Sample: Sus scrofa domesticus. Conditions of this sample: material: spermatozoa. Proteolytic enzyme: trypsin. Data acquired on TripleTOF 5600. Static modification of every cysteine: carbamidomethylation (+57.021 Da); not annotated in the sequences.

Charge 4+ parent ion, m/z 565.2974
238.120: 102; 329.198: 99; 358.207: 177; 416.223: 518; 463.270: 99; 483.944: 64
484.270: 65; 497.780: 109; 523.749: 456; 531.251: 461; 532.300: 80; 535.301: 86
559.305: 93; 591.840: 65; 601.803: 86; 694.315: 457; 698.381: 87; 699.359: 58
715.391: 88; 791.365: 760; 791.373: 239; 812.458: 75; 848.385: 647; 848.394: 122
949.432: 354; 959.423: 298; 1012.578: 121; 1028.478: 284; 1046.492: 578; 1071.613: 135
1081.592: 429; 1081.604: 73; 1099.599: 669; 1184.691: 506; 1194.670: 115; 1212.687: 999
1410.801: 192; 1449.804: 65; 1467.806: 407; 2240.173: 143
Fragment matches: {"y3": 329.198, "b6++": 358.207, "y4": 416.223, "b8++": 463.270, "b9-H2O++": 497.780, "y10++": 523.749, "y5": 531.251, "y6": 694.315, "b6-NH3": 698.381, "b6": 715.391, "y7": 791.365, "b7": 812.458, "y8": 848.394, "y9": 949.432, "b9": 1012.578, "y10-H2O": 1028.478, "y10": 1046.492, "a10": 1071.613, "b10-H2O": 1081.592, "b10": 1099.599, "a11": 1184.691, "b11-H2O": 1194.670, "b11": 1212.687, "b13": 1410.801, "b14-H2O": 1449.804, "b14": 1467.806}
Match: RRPSAFPLSSLPTGPYDSPGR, confident
Modifications: none
Elemental formula: C100H156N30O30
Precursor mass error: +0.1 ppm
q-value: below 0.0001
From protein: Uncharacterized protein (A0A8D1L8S2)